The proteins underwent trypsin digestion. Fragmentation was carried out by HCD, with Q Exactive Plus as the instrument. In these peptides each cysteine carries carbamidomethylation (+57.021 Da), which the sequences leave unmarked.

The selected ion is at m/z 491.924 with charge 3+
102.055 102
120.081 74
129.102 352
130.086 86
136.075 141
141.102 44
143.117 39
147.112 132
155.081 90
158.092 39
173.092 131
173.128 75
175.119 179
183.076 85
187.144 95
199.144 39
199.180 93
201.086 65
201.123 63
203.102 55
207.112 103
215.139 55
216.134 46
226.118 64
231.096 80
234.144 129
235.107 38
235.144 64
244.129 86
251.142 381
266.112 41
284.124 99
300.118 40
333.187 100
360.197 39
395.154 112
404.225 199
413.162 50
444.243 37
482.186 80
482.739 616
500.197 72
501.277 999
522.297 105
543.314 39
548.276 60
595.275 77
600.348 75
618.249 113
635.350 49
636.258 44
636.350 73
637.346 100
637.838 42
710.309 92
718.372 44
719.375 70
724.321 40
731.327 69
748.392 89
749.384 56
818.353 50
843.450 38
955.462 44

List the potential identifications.
EATESLDKVPAGTR (confidence 99%)

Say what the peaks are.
[(175.119, "y1"), (333.187, "y3"), (404.225, "y4"), (501.277, "y5"), (251.142, "y5++"), (600.348, "y6"), (522.297, "y10++"), (637.346, "y12++"), (201.086, "b2"), (158.092, "y1-NH3"), (183.076, "b2-H2O"), (284.124, "b3-H2O"), (413.162, "b4-H2O"), (500.197, "b5-H2O"), (955.462, "b9-H2O"), (102.055, "a1"), (173.092, "a2"), (173.128, "int(SL-CO)"), (201.123, "int(SL)"), (203.102, "int(TE-CO)"), (216.134, "int(DK-CO)"), (226.118, "int(PAG)"), (231.096, "int(TE)"), (244.129, "int(DK)"), (444.243, "int(SLDK)")]